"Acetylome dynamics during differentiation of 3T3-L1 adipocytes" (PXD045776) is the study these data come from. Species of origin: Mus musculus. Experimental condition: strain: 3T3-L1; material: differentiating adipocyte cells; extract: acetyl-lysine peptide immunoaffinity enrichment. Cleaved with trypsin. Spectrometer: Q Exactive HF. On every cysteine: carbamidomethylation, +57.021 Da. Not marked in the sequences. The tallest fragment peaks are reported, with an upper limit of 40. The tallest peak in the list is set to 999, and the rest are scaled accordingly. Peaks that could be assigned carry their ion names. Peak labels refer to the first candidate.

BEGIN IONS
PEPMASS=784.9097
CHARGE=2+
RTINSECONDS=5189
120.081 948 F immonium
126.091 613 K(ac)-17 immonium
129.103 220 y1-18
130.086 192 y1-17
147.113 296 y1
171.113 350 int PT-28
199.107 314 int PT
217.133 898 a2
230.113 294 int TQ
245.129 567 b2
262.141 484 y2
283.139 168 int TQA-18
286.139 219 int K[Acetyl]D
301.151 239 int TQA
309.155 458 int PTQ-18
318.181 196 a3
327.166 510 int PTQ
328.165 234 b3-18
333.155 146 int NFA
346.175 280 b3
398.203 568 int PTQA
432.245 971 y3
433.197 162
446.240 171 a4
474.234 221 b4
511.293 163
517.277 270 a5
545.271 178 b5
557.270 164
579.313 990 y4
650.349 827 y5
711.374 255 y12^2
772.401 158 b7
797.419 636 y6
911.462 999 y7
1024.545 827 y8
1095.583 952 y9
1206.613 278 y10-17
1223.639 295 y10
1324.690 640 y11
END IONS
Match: FPTQALNFAFK[Acetyl]DK - 0.99
Formula: C75H109N17O20 | Calculated mass: 1567.8035 Da | Precursor mass error: +0.9 ppm | Explained intensity: 97% | Cleavages seen: 12 of 12 | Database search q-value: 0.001 | Observed mass: 1567.805 Da | Specificity: one end was not made by the enzyme